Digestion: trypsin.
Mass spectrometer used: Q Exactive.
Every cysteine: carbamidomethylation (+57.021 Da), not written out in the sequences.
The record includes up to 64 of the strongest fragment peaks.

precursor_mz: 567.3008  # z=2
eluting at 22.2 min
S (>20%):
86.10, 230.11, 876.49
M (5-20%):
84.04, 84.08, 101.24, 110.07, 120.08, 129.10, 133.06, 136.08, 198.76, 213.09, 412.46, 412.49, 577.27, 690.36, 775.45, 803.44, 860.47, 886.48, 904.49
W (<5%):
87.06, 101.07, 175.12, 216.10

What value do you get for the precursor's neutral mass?
1132.587 Da, found by subtracting 1.00728 from the m/z and multiplying the difference by 2.

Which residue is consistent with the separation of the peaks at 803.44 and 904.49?
Peak-to-peak difference 101.05; matches threonine (T), residue mass 101.05.

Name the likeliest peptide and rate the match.
QRYEILTPN
Match probability: 99%
Runners-up: n/a

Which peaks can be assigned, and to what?
y1 133.06, y2 230.11, b4 577.27, b5 690.36, b6 803.44, b7 904.49, y2-NH3 213.09, b7-H2O 886.48, a1 101.07, a6 775.45, a7 876.49, imm E-H2O 84.04, imm L/I 86.10, imm N 87.06, imm Y 136.08

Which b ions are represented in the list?
b4, b5, b6 and b7.

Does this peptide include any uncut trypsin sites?
The number of missed sites is 1: after R2.

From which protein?
Myosin-10 (MYH10, P35580), residues 726 to 734; number of other genes with the same peptide: 2.